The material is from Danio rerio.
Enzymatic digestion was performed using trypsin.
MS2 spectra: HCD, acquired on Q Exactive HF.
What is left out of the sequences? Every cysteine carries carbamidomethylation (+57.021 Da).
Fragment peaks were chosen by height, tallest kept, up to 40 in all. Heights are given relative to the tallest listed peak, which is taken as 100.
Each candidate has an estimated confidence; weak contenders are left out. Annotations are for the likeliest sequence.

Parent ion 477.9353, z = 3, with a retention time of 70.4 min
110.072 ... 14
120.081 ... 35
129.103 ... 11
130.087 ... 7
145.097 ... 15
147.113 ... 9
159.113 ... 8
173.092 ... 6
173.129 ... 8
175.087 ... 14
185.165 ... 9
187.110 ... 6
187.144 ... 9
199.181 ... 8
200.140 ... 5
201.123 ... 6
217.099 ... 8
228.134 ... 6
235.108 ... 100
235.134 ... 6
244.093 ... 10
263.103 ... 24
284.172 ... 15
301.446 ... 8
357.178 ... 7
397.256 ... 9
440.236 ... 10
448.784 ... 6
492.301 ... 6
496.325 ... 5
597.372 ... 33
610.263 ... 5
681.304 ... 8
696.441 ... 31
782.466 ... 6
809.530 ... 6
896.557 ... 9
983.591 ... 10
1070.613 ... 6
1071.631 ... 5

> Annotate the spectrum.
147.11: y1 +K
284.17: y2 +H
397.26: y3 +L
496.33: y4 +V
597.37: y5 +T
696.44: y6 +V
809.53: y7 +L
896.56: y8 +S
448.78: y8^2
983.59: y9 +S
492.30: y9^2
1070.61: y10 +S
263.10: b2 +DF
129.10: y1-H2O
130.09: y1-NH3
235.11: a2
159.11: internal VS-CO
173.13: internal SL-CO
187.11: internal VS
201.12: internal SL
110.07: immonium H
120.08: immonium F

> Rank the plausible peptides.
DFVSSSLVTVLHK [0.99]

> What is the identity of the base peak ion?
At m/z 235.108 the ion is a2, which denotes the first 2 residues (DF), charge 1+, minus CO.

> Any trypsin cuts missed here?
Count: 0.

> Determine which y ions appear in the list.
y1, y2, y3, y4, y5, y6, y7, y8, y9 and y10.

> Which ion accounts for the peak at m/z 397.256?
The ion observed at m/z 397.256 is y3. It represents the last 3 residues (LHK), charge 1+.